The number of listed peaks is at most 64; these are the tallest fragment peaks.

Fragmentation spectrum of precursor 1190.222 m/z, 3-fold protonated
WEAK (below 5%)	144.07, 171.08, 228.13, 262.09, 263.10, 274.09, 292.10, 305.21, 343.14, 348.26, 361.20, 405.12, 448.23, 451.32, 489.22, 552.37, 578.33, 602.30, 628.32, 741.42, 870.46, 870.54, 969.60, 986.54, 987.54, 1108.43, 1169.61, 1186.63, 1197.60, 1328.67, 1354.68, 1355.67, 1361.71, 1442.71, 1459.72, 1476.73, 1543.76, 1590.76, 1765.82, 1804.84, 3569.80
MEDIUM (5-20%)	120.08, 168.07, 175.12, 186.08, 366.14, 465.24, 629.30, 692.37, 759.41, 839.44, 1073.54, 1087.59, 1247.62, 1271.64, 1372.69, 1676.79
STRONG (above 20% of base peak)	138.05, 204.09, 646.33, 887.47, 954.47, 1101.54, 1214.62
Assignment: [TMTpro]-C[Carbamidomethyl]LNFDFIGTSTDESSDDLC[Carbamidomethyl]TVQIPTSWR (confidence 99%)
Mods: a TMTpro tag on the N-terminus, carbamidomethylation on C1 and carbamidomethylation on C19
Monoisotopic mass: 3567.6459 Da
Backbone bonds with an ion: 21 of 27
Protein: Exportin 7 (Xpo7, F1LQM9)
Location: 227-254
Ions assigned: y5 646.33; b7 1214.62; b6 1101.54; b5 954.47; y7 887.47; y6 759.41; b8 1271.64; y10 1247.62; b3 692.37; y9 1087.59; b4 839.44; b9 1372.69; imm(F) 120.08; b1 465.24; y1 175.12; y5-NH3 629.30; a6 1073.54; b2 578.33; a7 1186.63; y8 986.54; y13 1590.76; b10 1459.72; b13 1804.84; y2 361.20; y3 448.23; intact tag 305.21; internal SSDD 405.12; y5-H2O 628.32; internal LN 228.13; internal FD 263.10; internal C[Carbamidomethyl]T 262.09; b9-NH3 1355.67; b9-H2O 1354.68; b7-NH3 1197.60

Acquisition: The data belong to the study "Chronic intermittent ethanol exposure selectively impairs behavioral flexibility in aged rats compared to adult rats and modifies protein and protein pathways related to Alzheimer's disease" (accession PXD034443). The sample material stems from Rattus norvegicus. The sample: material: hippocampus; time: aged (70 weeks old at start); tmt mix: ethanol gavage and water gavage rats; fraction: 1. The sample was digested using trypsin. Data were collected on Q Exactive HF.